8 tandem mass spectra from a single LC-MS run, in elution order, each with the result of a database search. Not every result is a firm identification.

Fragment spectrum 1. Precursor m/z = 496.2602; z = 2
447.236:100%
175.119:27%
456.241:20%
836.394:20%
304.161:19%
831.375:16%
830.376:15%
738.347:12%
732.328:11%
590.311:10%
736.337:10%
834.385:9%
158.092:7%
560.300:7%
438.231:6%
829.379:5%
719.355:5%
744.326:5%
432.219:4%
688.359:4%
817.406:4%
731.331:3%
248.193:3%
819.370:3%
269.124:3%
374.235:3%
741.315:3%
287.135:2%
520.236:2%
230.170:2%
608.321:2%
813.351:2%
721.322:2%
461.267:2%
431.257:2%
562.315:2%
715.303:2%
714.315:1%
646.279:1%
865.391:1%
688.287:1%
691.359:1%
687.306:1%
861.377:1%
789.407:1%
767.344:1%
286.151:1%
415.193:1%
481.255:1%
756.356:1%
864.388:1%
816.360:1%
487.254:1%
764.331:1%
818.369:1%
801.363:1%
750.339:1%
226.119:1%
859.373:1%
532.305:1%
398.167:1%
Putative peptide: (tmtpro)-GS(-h2o)EGAER - fairly confident, 85%; something else - doubtful, 15%
Elemental formula: C34[13C]7H67N11[15N]2O15 | Mass error: +0.3 ppm | Bond coverage: 4 of 6 | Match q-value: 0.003 | Protein's organism: Homo sapiens | Observed mass: 990.506 Da | Order not fixed by the main ion series: G1-S2, G4-A5
Ion assignments: 158.092 [y1-NH3]; 175.119 [y1]; 286.151 [y2-H2O]; 287.135 [y2-NH3]; 304.161 [y2]; 415.193 [y4-NH3]; 431.257 [b2]; 432.219 [y4]; 487.254 [precursor-H2O++]; 532.305 [a3]; 560.300 [b3]; 688.359 [b5]; 789.407 [a6]; 817.406 [b6]

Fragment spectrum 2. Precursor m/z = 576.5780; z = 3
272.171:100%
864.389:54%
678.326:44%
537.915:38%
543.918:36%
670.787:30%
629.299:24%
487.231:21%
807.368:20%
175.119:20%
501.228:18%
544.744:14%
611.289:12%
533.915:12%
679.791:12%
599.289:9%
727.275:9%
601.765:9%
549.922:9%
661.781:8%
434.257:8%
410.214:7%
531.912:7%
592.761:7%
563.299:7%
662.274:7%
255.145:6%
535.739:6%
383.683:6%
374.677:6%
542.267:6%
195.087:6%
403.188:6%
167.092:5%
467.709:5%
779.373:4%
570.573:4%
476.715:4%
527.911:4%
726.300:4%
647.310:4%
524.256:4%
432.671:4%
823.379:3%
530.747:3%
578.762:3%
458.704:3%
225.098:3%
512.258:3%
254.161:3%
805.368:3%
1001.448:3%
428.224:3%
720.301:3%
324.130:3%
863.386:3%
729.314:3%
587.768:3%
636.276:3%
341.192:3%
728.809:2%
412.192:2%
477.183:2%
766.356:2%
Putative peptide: (tmtpro)-EEDEGHSNSS(ph)PR - fairly confident, 95%
Elemental formula: C59[13C]7H104N19[15N]2O31P | Mass error: +0.1 ppm | Bond coverage: 10 of 11 | Protein's organism: Homo sapiens | Observed mass: 1726.712 Da | Peptide ends: one end was not made by the enzyme | Order not fixed by the main ion series: S9-S10
Ion assignments: 167.092 [int GH-CO]; 175.119 [y1]; 195.087 [int GH]; 225.098 [int HS]; 254.161 [y2-H2O]; 255.145 [y2-NH3]; 272.171 [y2]; 324.130 [int EGH]; 341.192 [y3-H3PO4]; 383.683 [y7-H3PO4++]; 412.192 [y8-H3PO4++]; 428.224 [y4-H3PO4]; 432.671 [y7++]; 434.257 [b1]; 476.715 [y9-H3PO4++]; 501.228 [b6++]; 535.739 [b7-H2O++]; 542.267 [y5-H3PO4]; 543.918 [precursor-H3PO4+++]; 544.744 [b7++]; 563.299 [b2]; 570.573 [precursor-H2O+++]; 592.761 [b8-H2O++]; 601.765 [b8++]; 629.299 [y6-H3PO4]; 636.276 [b9-H2O++]; 678.326 [b3]; 679.791 [b10-H3PO4++]; 727.275 [y6]; 766.356 [y7-H3PO4]; 779.373 [a4]; 807.368 [b4]; 823.379 [y8-H3PO4]; 864.389 [b5]; 1001.448 [b6]

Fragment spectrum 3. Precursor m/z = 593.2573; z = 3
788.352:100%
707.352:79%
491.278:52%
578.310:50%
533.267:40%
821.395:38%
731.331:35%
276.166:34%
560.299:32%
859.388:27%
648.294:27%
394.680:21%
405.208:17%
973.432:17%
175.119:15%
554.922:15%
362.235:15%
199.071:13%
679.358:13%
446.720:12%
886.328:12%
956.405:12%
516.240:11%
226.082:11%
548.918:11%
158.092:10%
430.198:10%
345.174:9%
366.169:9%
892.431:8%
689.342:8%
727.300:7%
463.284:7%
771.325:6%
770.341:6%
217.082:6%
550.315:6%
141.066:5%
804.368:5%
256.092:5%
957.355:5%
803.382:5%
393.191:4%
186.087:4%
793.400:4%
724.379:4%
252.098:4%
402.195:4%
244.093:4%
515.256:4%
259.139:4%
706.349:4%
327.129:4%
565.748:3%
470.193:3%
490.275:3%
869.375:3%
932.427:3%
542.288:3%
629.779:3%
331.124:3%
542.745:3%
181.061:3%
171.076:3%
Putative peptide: (tmtpro)-GESENAGT(ph)N(deam)QETR - fairly confident, 90%
Elemental formula: C60[13C]7H110N19[15N]2O33P | Mass error: +0.7 ppm | Bond coverage: 11 of 12 | Protein's organism: Homo sapiens | Observed mass: 1776.750 Da | Order not fixed by the main ion series: G7-T8
Ion assignments: 158.092 [y1-NH3]; 175.119 [y1]; 186.087 [int NA]; 199.071 [int ES-H2O]; 217.082 [int ES]; 226.082 [int EN-H2O]; 244.093 [int EN]; 259.139 [y2-NH3]; 276.166 [y2]; 331.124 [int SEN]; 362.235 [b1]; 366.169 [y6-H3PO4++]; 394.680 [y7-H3PO4++]; 405.208 [y3]; 430.198 [y8-H3PO4++]; 463.284 [a2]; 491.278 [b2]; 515.256 [y4-H2O]; 516.240 [y4-NH3]; 533.267 [y4]; 550.315 [a3]; 560.299 [b3-H2O]; 578.310 [b3]; 648.294 [y5]; 679.358 [a4]; 689.342 [b4-H2O]; 707.352 [b4]; 731.331 [y6-H3PO4]; 788.352 [y7-H3PO4]; 793.400 [a5]; 803.382 [b5-H2O]; 804.368 [b5-NH3]; 821.395 [b5]; 859.388 [y8-H3PO4]; 886.328 [y7]; 892.431 [b6]; 932.427 [b7-NH3]; 973.432 [y9-H3PO4]

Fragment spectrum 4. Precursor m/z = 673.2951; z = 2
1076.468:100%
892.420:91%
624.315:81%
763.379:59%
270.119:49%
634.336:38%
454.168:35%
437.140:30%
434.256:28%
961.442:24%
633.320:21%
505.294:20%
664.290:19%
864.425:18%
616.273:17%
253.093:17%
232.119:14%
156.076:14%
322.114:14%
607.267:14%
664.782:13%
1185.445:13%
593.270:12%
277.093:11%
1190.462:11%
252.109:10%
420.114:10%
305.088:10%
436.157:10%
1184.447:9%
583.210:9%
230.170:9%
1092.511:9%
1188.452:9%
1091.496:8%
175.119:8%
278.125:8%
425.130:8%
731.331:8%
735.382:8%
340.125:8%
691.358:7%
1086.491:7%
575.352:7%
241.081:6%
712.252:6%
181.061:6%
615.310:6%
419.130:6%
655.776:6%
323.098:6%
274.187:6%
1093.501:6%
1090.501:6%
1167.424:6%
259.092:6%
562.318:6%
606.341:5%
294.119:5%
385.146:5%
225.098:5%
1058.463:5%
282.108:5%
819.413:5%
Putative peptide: (tmtpro)-EAEEES(-h2o)DHN - fairly confident, 90%
Elemental formula: C48[13C]7H81N13[15N]2O24 | Mass error: +0.2 ppm | Bond coverage: 8 of 8 | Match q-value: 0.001 | Protein's organism: Homo sapiens | Observed mass: 1344.576 Da | Order not fixed by the main ion series: none
Ion assignments: 241.081 [int EE-H2O]; 252.109 [y2-H2O]; 253.093 [y2-NH3]; 259.092 [int EE]; 270.119 [y2]; 322.114 [int S(-h2o)DH]; 385.146 [y3]; 434.256 [b1]; 436.157 [y4-H2O]; 437.140 [y4-NH3]; 454.168 [y4]; 505.294 [b2]; 583.210 [y5]; 606.341 [a3]; 607.267 [b8++]; 634.336 [b3]; 664.290 [precursor-H2O++]; 664.782 [precursor-NH3++]; 712.252 [y6]; 735.382 [a4]; 763.379 [b4]; 864.425 [a5]; 892.420 [b5]; 961.442 [b6]; 1058.463 [b7-H2O]; 1076.468 [b7]

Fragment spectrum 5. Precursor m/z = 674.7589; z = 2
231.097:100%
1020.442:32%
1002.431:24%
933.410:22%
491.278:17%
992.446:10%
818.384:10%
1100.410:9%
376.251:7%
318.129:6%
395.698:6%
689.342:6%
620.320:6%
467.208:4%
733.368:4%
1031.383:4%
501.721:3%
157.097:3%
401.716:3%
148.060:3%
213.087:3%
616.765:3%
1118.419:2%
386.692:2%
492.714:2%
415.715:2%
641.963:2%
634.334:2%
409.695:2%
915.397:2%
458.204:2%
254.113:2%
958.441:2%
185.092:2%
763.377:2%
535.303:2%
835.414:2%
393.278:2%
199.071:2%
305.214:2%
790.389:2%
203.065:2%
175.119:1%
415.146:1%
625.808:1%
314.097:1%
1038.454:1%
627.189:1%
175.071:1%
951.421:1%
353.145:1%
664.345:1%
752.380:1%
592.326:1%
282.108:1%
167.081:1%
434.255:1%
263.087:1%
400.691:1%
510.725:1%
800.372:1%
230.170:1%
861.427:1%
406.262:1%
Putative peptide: (tmtpro)-ADES(ph)EDSPD - confident, 99%
Elemental formula: C44[13C]7H79N10[15N]2O28P | Mass error: -0.6 ppm | Bond coverage: 5 of 8 | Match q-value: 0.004 | Protein's organism: Homo sapiens | Observed mass: 1347.503 Da | Peptide ends: one end was not made by the enzyme | Order not fixed by the main ion series: S4-D6, P8-D9
Ion assignments: 157.097 [int SP-CO]; 167.081 [int SP-H2O]; 175.071 [int DS-CO]; 185.092 [int SP]; 203.065 [int DS]; 213.087 [y2-H2O]; 231.097 [y2]; 305.214 [cleaved tag]; 318.129 [y3]; 376.251 [b1]; 415.146 [y4-H2O]; 491.278 [b2]; 592.326 [a3]; 620.320 [b3]; 689.342 [b4-H3PO4]; 818.384 [b5-H3PO4]; 933.410 [b6-H3PO4]; 1020.442 [b7-H3PO4]; 1031.383 [b6]; 1100.410 [b7-H2O]; 1118.419 [b7]

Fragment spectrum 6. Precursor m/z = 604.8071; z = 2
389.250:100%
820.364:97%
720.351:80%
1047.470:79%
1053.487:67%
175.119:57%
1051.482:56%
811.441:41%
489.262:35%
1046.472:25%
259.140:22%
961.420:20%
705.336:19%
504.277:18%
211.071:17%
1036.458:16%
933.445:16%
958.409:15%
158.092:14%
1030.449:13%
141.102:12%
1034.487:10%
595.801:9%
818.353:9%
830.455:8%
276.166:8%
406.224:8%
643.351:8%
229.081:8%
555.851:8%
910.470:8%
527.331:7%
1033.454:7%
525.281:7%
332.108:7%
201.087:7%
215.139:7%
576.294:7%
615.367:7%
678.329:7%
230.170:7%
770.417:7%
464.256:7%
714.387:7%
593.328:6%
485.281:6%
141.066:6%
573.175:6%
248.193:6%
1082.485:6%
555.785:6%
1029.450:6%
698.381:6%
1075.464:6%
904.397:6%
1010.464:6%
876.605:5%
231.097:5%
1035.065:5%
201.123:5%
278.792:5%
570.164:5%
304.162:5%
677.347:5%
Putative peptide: (tmtpro)-S(-h2o)DSEDITR - fairly confident, 90%
Elemental formula: C43[13C]7H82N12[15N]2O20 | Mass error: -0.7 ppm | Bond coverage: 6 of 7 | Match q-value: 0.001 | Protein's organism: Homo sapiens | Observed mass: 1207.600 Da | Order not fixed by the main ion series: S1-D2
Ion assignments: 158.092 [y1-NH3]; 175.119 [y1]; 215.139 [int IT]; 259.140 [y2-NH3]; 276.166 [y2]; 332.108 [int DSE]; 389.250 [y3]; 489.262 [b2]; 504.277 [y4]; 576.294 [b3]; 595.801 [precursor-H2O++]; 705.336 [b4]; 720.351 [y6]; 818.353 [y7-NH3]; 820.364 [b5]; 933.445 [b6]; 1034.487 [b7]

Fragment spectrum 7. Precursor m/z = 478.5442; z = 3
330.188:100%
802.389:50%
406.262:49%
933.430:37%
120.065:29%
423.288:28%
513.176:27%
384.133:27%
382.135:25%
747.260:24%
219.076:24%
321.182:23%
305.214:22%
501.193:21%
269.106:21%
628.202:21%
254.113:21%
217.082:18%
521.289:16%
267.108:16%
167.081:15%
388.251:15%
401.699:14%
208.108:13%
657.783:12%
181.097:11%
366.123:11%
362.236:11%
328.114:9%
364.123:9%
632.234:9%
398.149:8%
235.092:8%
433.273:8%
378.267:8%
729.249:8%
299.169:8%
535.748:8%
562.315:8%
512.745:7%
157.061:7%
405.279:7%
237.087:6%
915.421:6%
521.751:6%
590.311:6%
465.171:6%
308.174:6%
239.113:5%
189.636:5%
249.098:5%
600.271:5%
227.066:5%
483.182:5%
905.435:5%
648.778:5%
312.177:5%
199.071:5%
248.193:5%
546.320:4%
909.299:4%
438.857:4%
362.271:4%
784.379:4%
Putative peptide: (tmtpro)-TDS(-h2o)PDMHEDT - fairly confident, 90%
Elemental formula: C52[13C]7H89N13[15N]2O24S | Mass error: +0.5 ppm | Bond coverage: 9 of 9 | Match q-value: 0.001 | Protein's organism: Homo sapiens | Observed mass: 1432.611 Da | Order not fixed by the main ion series: none
Ion assignments: 120.065 [y1]; 217.082 [y2-H2O]; 235.092 [y2]; 305.214 [cleaved tag]; 364.123 [int HED-H2O]; 378.267 [a1]; 382.135 [int HED]; 384.133 [int DMH]; 398.149 [int MHE]; 406.262 [b1]; 483.182 [y4-H2O]; 501.193 [y4]; 513.176 [int DMHE]; 521.289 [b2]; 535.748 [b7++]; 562.315 [a3]; 590.311 [b3]; 600.271 [b8++]; 632.234 [y5]; 648.778 [b9-H2O++]; 657.783 [b9++]; 729.249 [y6-H2O]; 747.260 [y6]; 784.379 [b5-H2O]; 802.389 [b5]; 905.435 [a6]; 915.421 [b6-H2O]; 933.430 [b6]

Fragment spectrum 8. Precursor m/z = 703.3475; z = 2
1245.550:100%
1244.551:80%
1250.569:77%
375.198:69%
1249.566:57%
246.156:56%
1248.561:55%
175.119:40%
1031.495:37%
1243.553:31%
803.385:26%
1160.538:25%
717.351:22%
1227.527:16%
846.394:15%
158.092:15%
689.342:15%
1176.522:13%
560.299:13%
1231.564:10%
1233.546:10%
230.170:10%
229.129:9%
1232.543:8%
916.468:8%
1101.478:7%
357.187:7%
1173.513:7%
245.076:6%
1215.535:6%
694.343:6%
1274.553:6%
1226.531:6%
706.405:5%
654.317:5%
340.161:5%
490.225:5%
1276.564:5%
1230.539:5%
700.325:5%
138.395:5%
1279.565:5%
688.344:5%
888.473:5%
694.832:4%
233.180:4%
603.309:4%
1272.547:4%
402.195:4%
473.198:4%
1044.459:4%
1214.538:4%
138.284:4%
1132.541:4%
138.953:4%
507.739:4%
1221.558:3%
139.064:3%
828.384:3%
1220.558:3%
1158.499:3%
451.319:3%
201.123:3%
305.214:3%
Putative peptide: (tmtpro)-GS(-h2o)EENLDEAR - leaning, 80%; (tmtpro)-GSE(-h2o)ENLDEAR - doubtful, 5%
Protein's organism: Homo sapiens | Observed mass: 1404.680 Da
Ion assignments, taking the likeliest candidate: 158.092 [y1-NH3]; 175.119 [y1]; 229.129 [y2-NH3]; 245.076 [int DE]; 246.156 [y2]; 305.214 [cleaved tag]; 357.187 [y3-H2O]; 375.198 [y3]; 473.198 [y4-NH3]; 490.225 [y4]; 560.299 [b3]; 603.309 [y5]; 689.342 [b4]; 694.343 [precursor-H2O++]; 694.832 [precursor-NH3++]; 700.325 [y6-NH3]; 717.351 [y6]; 803.385 [b5]; 828.384 [y7-H2O]; 846.394 [y7]; 888.473 [a6]; 916.468 [b6]; 1031.495 [b7]; 1044.459 [y9]; 1132.541 [a8]; 1160.538 [b8]; 1214.538 [b9-NH3]; 1231.564 [b9]

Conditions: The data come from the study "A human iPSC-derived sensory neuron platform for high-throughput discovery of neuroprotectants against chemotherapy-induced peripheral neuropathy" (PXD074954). The sample originates from Homo sapiens. The study builds a human iPSC-derived sensory neuron model of paclitaxel-induced axon degeneration and screens kinase inhibitors for neuroprotection, identifying STE20 kinases (MAP4K4, MINK1, TNIK) as targets. This dataset holds the 24 high-pH reversed-phase fractions of one TMTpro 18plex phosphoproteome multiplex, in which the compared conditions are mixed within each run. Protein digestion was performed with trypsin. The peptide ions were fragmented by HCD; the mass spectrometer was Orbitrap Ascend.